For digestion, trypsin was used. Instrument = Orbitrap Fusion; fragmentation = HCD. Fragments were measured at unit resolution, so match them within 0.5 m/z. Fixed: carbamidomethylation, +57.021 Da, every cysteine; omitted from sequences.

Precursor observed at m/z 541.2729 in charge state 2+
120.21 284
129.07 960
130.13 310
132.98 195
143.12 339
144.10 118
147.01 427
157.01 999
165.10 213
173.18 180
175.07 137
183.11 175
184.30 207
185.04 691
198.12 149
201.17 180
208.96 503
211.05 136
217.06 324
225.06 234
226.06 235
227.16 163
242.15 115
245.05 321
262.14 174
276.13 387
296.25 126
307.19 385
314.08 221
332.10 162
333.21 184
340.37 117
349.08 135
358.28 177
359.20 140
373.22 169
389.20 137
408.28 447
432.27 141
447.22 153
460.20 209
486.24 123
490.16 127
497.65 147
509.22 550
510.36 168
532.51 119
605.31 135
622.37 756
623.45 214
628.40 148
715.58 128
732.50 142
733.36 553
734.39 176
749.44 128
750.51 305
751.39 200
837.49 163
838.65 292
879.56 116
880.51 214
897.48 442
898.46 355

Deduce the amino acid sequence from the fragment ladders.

Precursor (2+) at m/z 541.2729: neutral mass 1080.531 Da.

The y-ion series, read from the C-terminus, with a start of 19.018 (water plus a proton):
y1 147.01: +127.99 = K/Q
y2 307.19: +160.18 = C(+57.02)
y3 408.28: +101.09 = T
y4 509.22: +100.94 = T
y5 622.37: +113.15 = L/I
y6 750.51: +128.14 = K/Q
y7 897.48: +146.97 = F
What remains between the final y ion and the whole peptide (MH+)? 184.06 = tentatively A + L/I, or P + S, order unknown

b ions in order from the N-terminus, measured from a proton (1.007):
b2 185.04: +184.03 = tentatively A + L/I, or P + S, order unknown
b3 332.10: +147.06 = F
b4 460.20: +128.10 = K/Q

From these steps alone: <184.03>F(K/Q)LTTC(K/Q). Read L as L or I.

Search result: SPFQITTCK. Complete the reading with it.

The gap of 184.03 is SP, calculated 184.085.
Peptide mass: 1080.527 Da (calculated).

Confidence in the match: very strong, 99%
Fragment ions:
ion	m/z
a2	157.01
y1-H2O	129.07
y5	622.37
b2	185.04
y4	509.22
y3	408.28
y7	897.48
y1	147.01
y2	307.19
y6	750.51
immonium F	120.21
b3-H2O	314.08
y5 iso1	623.45
b4	460.20
y4 iso1	510.36
b3	332.10
y5-NH3	605.31
precursor-H2O²⁺	532.51